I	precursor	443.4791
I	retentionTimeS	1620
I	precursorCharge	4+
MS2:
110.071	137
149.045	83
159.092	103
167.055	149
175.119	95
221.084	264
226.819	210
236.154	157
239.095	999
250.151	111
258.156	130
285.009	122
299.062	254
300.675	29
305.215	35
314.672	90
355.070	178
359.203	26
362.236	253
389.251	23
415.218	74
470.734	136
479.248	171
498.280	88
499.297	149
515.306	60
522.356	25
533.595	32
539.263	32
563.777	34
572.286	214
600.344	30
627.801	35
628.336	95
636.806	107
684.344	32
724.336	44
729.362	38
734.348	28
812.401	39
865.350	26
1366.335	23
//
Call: [+304.2071]-GHEWQQGEPSRR, 99%
PTMs: a TMTpro tag on the N-terminus; Formula: C69[13C]7H116N24[15N]2O23; Calculated monoisotopic mass: 1769.8882 Da; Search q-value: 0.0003; Source protein: Shikimate synthase (aroK, Q6MHP6); Location: 317-328; Species: Bdellovibrio bacteriovorus
Peaks accounted for:
H immonium 110.071
W immonium 159.092
y1 175.119
b2²⁺ 250.151
y4²⁺ 258.156
tag ion 305.215
b3²⁺ 314.672
b1 362.236
y7²⁺ 415.218
y8-NH3²⁺ 470.734
y8²⁺ 479.248
y4-NH3 498.280
b2 499.297
y4 515.306
y9-NH3²⁺ 563.777
y9²⁺ 572.286
a3 600.344
y10-H2O²⁺ 627.801
b3 628.336
y10²⁺ 636.806
y6-NH3 684.344
y7-NH3 812.401

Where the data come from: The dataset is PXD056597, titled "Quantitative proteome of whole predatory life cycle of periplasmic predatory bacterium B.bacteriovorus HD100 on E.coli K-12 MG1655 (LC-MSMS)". Sampled organism(s): Bdellovibrio bacteriovorus HD100. Experimental condition: strain: HD100 and K-12 MG1655; material: cell pellet; genotype: wild type; medium: Ca/HEPES buffer. Protein digestion was performed with trypsin. Mass spectrometer: Orbitrap Fusion Lumos.